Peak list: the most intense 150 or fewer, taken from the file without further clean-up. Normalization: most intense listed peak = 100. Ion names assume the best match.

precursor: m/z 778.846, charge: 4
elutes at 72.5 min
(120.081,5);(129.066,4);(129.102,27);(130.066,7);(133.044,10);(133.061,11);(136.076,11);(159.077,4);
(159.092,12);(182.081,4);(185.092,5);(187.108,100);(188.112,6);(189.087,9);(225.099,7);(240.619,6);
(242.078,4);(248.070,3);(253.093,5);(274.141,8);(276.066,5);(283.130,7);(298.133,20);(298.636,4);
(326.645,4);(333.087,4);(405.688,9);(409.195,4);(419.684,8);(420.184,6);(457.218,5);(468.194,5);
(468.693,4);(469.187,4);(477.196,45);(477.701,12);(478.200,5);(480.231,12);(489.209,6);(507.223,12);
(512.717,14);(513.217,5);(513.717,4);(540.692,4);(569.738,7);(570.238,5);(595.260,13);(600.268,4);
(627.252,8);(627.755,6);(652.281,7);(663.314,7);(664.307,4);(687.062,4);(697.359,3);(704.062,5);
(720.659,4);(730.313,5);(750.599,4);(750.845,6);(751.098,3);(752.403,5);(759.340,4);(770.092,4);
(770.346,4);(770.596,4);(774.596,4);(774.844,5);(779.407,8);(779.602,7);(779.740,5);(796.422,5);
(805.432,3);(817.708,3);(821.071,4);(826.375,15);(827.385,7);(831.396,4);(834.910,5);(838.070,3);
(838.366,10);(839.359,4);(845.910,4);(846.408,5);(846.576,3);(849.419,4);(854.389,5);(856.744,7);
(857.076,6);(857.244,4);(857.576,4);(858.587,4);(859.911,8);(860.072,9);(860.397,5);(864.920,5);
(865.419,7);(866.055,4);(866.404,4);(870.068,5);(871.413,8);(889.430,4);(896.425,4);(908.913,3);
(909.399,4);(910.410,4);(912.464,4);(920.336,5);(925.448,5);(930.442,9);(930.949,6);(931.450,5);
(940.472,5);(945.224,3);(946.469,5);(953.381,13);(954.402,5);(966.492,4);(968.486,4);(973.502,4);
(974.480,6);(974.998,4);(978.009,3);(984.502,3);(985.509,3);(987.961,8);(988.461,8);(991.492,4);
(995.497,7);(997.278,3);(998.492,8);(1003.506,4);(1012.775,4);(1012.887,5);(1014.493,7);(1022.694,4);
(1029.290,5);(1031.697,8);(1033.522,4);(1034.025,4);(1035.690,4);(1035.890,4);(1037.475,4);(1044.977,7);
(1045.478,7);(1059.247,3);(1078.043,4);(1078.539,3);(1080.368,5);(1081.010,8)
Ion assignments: 182.08 = y1, 283.13 = y2, 507.22 = y4, 663.31 = y6, 826.38 = y7, 925.45 = y8, 864.92 = y14(2+), 930.44 = y15(2+), 987.96 = y16(2+), 1044.98 = y17(2+), 720.66 = y18(3+), 253.09 = b2, 409.20 = b3, 480.23 = b4, 240.62 = b4(2+), 595.26 = b5, 298.13 = b5(2+), 652.28 = b6, 326.65 = b6(2+), 838.37 = b7, 419.68 = b7(2+), 953.38 = b8, 477.20 = b8(2+), 512.72 = b9(2+), 569.74 = b10(2+), 627.25 = b11(2+), 489.21 = y4-H2O, 468.19 = b8-H2O(2+), 225.10 = a2, 774.60 = prec-NH3(4+), 457.22 = internal YGVH, 120.08 = F immonium, 136.08 = Y immonium, 159.09 = W immonium, 298.64 = b5(2+) 13C, 420.18 = b7(2+) 13C, 468.69 = b8-H2O(2+) 13C, 477.70 = b8(2+) 13C, 478.20 = b8(2+) 13C2, 513.22 = b9(2+) 13C, 513.72 = b9(2+) 13C2, 570.24 = b10(2+) 13C, 627.76 = b11(2+) 13C, 774.84 = prec-NH3(4+) 13C, 827.39 = y7 13C, 865.42 = y14(2+) 13C, 930.95 = y15(2+) 13C, 931.45 = y15(2+) 13C2, 988.46 = y16(2+) 13C, 1045.48 = y17(2+) 13C
Shortlist:
1) DHRAN[Deamidated]GWDANDMFRKNEEVYGVHSTY: near certain
Chemical formula: C134H190N40O45S
Theoretical neutral mass: 3111.3529 Da
Share of listed intensity explained: 40%
Bond coverage: 17 of 25
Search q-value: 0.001

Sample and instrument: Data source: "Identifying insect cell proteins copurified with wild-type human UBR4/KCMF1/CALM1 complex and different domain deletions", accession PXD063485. The sample comes from Trichoplusia ni. The sample: strain: High Five cells; material: purified recombinant human UBR4/KCMF1/CALM1 complex with copurified insect proteins; extract: HisTrap affinity and size-exclusion purification. Peptides were produced with Asp-N as the protease. Fragmentation: HCD; instrument: Orbitrap Exploris 480.